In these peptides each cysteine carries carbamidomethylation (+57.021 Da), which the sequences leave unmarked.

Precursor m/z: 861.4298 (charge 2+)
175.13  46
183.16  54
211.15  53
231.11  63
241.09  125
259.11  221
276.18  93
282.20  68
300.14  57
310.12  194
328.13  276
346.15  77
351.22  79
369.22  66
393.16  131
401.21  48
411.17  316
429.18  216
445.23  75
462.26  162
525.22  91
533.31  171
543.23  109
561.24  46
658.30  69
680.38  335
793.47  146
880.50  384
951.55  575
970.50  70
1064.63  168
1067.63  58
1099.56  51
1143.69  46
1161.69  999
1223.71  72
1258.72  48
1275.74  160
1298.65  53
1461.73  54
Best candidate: [Formyl]-ETSTNPIASIFAWTR
Probability: 85%
Modifications: formylation on the N-terminus | Molecular formula: C77H116N20O25 | Monoisotopic mass: 1720.8420 Da | Explained intensity: 75% | Backbone bonds with an ion: 13 of 14 | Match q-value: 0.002 | Protein: Isocitrate dehydrogenase [NADP] (IDH1, A0A671YFF8) | Residues: 329-343 | Order taken from the database: E1-T2
Peak annotations:
175.13 y1
231.11 a2
241.09 b2-18
259.11 b2
276.18 y2
328.13 b3-18
346.15 b3
429.18 b4-18
445.23 y3-17
462.26 y3
533.31 y4
543.23 b5-18
561.24 b5
658.30 b6
680.38 y5
793.47 y6
880.50 y7
951.55 y8
1064.63 y9
1143.69 y10-18
1161.69 y10
1258.72 y11-17
1275.74 y11

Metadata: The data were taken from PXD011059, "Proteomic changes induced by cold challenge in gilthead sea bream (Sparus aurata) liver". Sample from Sparus aurata. The sample: material: liver (pool of three fish); time: t2 (end of 4-week cold maintenance at 11 °C); medium: experimental feed formulation; setting: recirculating aquaculture system tanks; extract: urea/thiourea/CHAPS protein extract, filter-aided tryptic digest. Proteolytic enzyme: trypsin. Instrument | Q-Tof Ultima. Fragment masses are of low resolution, good to about 0.5 m/z.